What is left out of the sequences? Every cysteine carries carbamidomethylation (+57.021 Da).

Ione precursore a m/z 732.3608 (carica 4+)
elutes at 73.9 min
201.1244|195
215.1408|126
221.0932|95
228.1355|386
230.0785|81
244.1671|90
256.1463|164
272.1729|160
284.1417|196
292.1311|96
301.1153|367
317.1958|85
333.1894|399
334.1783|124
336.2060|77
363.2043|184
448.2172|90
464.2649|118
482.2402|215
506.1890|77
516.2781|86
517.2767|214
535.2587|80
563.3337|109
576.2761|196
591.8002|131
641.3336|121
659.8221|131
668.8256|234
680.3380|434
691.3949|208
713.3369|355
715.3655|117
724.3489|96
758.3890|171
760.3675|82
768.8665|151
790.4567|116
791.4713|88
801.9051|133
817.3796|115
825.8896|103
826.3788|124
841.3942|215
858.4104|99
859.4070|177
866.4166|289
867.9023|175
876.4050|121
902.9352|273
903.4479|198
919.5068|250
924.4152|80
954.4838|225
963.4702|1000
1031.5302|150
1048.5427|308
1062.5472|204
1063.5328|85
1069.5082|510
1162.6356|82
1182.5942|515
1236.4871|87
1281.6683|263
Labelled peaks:
317.1958  y3
517.2767  y5
680.3380  y6
866.4166  y7
963.4702  y8
482.2402  y8 2+
1062.5472  y9
1031.5302  b9
516.2781  b9 2+
668.8256  b11 2+
768.8665  b13 2+
825.8896  b14 2+
876.4050  b15 2+
659.8221  b11-H2O 2+
724.3489  b12-H2O 2+
817.3796  b14-NH3 2+
867.9023  b15-NH3 2+
201.1244  a2
506.1890  SW[Dioxidation]EA internal
Top candidate: EVGRPNHLQSW[Dioxidation]EANTIVPWYAEAAR
Estimated confidence: very low
Other possibilities: EVGRPNHIQSW[Dioxidation]EANTIVPWYAEAAR [very low]
Measured neutral mass: 2925.414 Da

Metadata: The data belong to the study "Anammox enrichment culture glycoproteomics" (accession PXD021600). The study's record names Candidatus Kuenenia stuttgartensis and Candidatus Brocadia sapporoensis. Sample conditions: material: enrichment culture biomass. Proteins were digested with trypsin. Instrument = Q Exactive; fragmentation = HCD.